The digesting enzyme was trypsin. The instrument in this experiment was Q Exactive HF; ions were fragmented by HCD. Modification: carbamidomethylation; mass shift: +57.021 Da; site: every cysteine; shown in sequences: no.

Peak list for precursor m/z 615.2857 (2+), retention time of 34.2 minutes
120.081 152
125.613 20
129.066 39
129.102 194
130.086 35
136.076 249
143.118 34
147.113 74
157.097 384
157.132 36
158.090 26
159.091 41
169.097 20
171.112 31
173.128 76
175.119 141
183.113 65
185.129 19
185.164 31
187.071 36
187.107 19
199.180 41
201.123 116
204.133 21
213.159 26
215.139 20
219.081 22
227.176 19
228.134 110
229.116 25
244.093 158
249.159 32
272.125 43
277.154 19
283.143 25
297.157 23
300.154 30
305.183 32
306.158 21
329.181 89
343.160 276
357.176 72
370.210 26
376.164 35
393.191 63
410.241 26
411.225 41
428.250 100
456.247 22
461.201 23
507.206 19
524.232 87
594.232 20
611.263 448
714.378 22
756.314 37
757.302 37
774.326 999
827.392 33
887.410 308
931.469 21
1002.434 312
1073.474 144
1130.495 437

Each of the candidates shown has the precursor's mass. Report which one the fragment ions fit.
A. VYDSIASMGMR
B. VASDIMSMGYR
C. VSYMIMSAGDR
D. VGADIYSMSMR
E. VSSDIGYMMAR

D

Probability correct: 99%
Peak identities: 774.326 is y6, 611.263 is y5, 1130.495 is y10, 157.097 is b2, 1002.434 is y8, 887.410 is y7, 343.160 is b4, 136.076 is Y immonium, 129.102 is a2, 244.093 is internal GAD, 1073.474 is y9, 175.119 is y1, 201.123 is internal DI-CO, 228.134 is b3, 428.250 is a5, 524.232 is y4, 357.176 is internal GADI, 393.191 is y3, 129.066 is internal GA, 756.314 is y6-H2O, 757.302 is y6-NH3, 187.071 is internal AD, 376.164 is y3-NH3, 249.159 is internal IY-CO, 300.154 is internal ADI, 158.090 is y1-NH3, 229.116 is internal DI, 219.081 is internal SM, 456.247 is b5, 306.158 is y2, 594.232 is y5-NH3, 507.206 is y4-NH3, 277.154 is internal IY